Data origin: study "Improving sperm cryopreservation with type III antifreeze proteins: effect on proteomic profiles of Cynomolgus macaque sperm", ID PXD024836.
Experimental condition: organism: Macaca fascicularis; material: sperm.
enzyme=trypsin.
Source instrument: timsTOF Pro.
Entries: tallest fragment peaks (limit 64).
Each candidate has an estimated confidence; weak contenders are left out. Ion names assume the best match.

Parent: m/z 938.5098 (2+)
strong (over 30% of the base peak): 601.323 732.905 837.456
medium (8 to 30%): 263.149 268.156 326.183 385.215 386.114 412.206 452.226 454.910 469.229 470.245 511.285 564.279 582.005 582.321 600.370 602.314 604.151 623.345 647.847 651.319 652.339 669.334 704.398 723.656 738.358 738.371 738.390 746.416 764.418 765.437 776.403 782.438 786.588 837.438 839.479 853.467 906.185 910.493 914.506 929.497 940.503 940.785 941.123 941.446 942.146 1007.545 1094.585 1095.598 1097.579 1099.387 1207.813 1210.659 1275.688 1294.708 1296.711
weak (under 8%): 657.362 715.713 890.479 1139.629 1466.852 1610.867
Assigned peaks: y5 = 601.323, y6 = 738.390, y7 = 837.456, y9 = 1007.545, y10 = 1094.585, y12 = 1294.708, y12^2+ = 647.847, y13^2+ = 704.398, y14^2+ = 732.905, b6 = 469.229, b7 = 582.321, b9 = 782.438, b14 = 1275.688, b9-H2O = 764.418, precursor-H2O^2+ = 929.497
Best candidate: (+26.02)-AGLGSGLSLSGIVHPELSR (0.20); alternatively (+26.02)-AGLGSGLSLSGLVHPELSR (0.20)